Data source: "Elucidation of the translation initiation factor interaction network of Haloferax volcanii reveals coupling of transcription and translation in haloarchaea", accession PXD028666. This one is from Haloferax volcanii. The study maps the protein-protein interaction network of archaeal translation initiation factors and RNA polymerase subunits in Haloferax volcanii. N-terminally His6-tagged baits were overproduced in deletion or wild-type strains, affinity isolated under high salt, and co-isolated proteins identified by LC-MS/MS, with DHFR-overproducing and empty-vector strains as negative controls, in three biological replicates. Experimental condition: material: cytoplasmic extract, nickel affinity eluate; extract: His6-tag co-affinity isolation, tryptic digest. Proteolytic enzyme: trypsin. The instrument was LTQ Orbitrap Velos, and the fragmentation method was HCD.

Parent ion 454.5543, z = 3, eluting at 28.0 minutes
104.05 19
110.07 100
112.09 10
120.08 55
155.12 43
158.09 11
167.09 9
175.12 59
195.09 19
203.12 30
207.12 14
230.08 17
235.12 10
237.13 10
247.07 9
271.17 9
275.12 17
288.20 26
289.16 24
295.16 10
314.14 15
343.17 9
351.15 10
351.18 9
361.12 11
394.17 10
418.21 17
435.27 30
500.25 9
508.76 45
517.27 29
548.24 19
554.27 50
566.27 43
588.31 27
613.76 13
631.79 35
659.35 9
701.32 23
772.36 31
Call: VMDNLAEERER (99%)
Modified residues: none; Monoisotopic mass: 1360.6405 Da; Error: +0.4 ppm; Bonds covered: 5 of 10; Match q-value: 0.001; Measured neutral mass: 1360.641 Da; Residues whose order the peaks leave open: N4-E7, E8-E10
Labelled peaks:
104.05 19 immonium M
110.07 100 unknown
112.09 10 immonium R-NH3
120.08 55 unknown
155.12 43 unknown
158.09 11 y1-NH3
167.09 9 unknown
175.12 59 y1
195.09 19 unknown
203.12 30 a2
207.12 14 unknown
230.08 17 unknown
235.12 10 unknown
237.13 10 unknown
247.07 9 unknown
271.17 9 unknown
275.12 17 unknown
288.20 26 unknown
289.16 24 unknown
295.16 10 y4++
314.14 15 unknown
343.17 9 unknown
351.15 10 unknown
351.18 9 unknown
361.12 11 int MDN
394.17 10 unknown
418.21 17 unknown
435.27 30 unknown
500.25 9 y8-NH3++
508.76 45 y8++
517.27 29 unknown
548.24 19 unknown
554.27 50 unknown
566.27 43 y9++
588.31 27 unknown
613.76 13 unknown
631.79 35 y10++
659.35 9 unknown
701.32 23 y5-NH3
772.36 31 y6-NH3